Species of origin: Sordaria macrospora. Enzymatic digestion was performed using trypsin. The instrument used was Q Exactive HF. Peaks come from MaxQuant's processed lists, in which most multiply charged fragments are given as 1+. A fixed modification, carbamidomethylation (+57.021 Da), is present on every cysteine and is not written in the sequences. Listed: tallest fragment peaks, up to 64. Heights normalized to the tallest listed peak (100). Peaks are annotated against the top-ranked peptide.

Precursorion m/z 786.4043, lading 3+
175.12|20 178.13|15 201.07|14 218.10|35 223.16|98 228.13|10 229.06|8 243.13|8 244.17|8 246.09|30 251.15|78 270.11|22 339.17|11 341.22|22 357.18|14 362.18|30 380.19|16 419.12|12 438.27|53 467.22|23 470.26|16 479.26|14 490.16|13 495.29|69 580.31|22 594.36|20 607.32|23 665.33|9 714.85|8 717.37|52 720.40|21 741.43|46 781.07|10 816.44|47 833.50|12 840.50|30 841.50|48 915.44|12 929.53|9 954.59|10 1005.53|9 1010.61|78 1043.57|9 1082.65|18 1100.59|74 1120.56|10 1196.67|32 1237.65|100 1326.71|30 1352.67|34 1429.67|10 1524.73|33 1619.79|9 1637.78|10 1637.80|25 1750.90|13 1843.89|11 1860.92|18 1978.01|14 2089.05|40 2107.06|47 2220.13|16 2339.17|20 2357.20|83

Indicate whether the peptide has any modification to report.
Yes, the peptide carries deamidation on N10.

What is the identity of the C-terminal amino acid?
Arginine, R.

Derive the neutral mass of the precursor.
First m/z − 1.00728, then × 3: 2356.191 Da.

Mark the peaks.
175.12 [y1 +R] | 467.22 [y3 +YE] | 580.31 [y4 +L] | 717.37 [y5 +H] | 816.44 [y6 +V] | 1043.57 [y8 +NI] | 1100.59 [y9 +G] | 1237.65 [y10 +H] | 1352.67 [y11 +N[Deamidated]] | 1524.73 [y13 +GD] | 1637.80 [y14 +L] | 1750.90 [y15 +L] | 1978.01 [y17 +VQ] | 2107.06 [y18 +E] | 2220.13 [y19 +I] | 251.15 [b2 +HI] | 380.19 [b3 +E] | 479.26 [b4 +V] | 607.32 [b5 +Q] | 720.40 [b6 +L] | 833.50 [b7 +L] | 1120.56 [b10 +GDN[Deamidated]] | 714.85 [b13^2 +HGN] | 1619.79 [y14-18] | 1860.92 [y16-18] | 2089.05 [y18-18] | 362.18 [b3-18] | 223.16 [a2] | 2357.20 [p] | 228.13 [int(VQ)] | 243.13 [int(IE)] | 339.17 [int(EVQ-18)] | 341.22 [int(VQL)] | 357.18 [int(EVQ)] | 470.26 [int(IEVQ)]

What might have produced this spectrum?
HIEVQLLGDN[Deamidated]HGNIVHLYER
Conf.: confident

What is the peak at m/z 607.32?
m/z 607.32 is identified as b5, representing the first 5 residues (HIEVQ), charge 1+.

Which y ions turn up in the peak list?
y1, y3, y4, y5, y6, y8, y9, y10, y11, y13, y14, y15, y17, y18 and y19.

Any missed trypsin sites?
No missed sites.